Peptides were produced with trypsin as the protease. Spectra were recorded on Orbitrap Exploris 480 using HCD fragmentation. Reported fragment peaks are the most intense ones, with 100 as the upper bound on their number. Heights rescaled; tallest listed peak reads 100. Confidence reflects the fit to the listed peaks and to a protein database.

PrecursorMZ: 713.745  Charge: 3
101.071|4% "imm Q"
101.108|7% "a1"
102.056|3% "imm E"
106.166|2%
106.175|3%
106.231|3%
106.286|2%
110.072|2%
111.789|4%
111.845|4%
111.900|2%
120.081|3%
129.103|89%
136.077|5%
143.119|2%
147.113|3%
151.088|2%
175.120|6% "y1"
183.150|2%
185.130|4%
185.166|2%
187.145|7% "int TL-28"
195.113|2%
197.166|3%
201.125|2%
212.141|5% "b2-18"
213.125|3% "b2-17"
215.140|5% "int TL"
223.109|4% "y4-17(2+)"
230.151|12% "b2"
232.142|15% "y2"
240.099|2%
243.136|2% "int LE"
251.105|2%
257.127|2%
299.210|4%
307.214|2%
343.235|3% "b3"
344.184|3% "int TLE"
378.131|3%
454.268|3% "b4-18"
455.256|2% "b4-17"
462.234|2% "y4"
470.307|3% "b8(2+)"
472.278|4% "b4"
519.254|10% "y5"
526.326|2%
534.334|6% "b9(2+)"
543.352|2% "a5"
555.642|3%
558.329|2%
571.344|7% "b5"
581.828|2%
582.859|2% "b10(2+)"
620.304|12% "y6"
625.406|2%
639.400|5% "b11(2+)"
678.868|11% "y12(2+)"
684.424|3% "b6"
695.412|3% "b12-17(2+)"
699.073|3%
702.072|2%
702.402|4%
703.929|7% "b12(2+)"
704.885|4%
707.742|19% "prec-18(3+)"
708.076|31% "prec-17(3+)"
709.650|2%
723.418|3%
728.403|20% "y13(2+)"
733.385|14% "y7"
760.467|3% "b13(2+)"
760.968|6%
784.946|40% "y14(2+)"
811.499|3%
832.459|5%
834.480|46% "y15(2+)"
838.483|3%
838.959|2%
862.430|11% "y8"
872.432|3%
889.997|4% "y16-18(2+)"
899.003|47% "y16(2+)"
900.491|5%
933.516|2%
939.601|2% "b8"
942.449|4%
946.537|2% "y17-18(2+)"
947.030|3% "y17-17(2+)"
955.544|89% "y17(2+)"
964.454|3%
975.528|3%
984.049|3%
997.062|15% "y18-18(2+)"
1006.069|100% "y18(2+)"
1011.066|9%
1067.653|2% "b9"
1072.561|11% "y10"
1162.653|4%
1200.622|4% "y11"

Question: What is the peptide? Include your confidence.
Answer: KTLEVLVRQPLELTGTEGR - almost certain